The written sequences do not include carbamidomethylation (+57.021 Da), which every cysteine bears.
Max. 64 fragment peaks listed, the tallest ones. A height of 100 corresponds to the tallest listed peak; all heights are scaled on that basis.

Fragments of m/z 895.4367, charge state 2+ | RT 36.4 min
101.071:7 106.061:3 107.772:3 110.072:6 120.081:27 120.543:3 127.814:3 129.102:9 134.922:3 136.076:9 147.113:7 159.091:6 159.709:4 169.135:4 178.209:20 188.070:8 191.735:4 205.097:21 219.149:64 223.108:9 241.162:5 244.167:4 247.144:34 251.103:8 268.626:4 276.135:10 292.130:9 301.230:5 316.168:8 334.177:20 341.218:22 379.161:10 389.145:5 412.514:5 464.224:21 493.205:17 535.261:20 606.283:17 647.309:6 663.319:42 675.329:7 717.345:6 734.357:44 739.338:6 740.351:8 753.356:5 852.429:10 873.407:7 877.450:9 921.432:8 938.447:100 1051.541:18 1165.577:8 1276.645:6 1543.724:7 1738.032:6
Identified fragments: y1 205.097, y2 276.135, y6 740.351, y8 938.447, y9 1051.541, y10 1165.577, y11(2+) 647.309, y13 1543.724, b2 247.144, b3 334.177, b6 739.338, b7 852.429, y8-NH3 921.432, b3-H2O 316.168, a2 219.149, internal SY-CO 223.108, internal SY 251.103, internal YQ 292.130, internal SYQ 379.161, internal PTHQ 464.224, internal SYQN 493.205, internal PTHQA 535.261, internal PTHQAQ 663.319, imm Q 101.071, imm H 110.072, imm F 120.081, imm Y 136.076, imm W 159.091
Suggested sequence: FVSYQNIPTHQAQAW (0.99)
Mods: none
Chemical formula: C83H116N22O23
Mass error: +0.3 ppm
Peptide ends: one end was not made by the enzyme

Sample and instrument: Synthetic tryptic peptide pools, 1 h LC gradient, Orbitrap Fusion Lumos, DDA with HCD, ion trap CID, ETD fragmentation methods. Recorded for this sample: run type: standard; material: synthetic tryptic peptide pool. Method used for fragmentation: HCD. Material: synthetic peptides.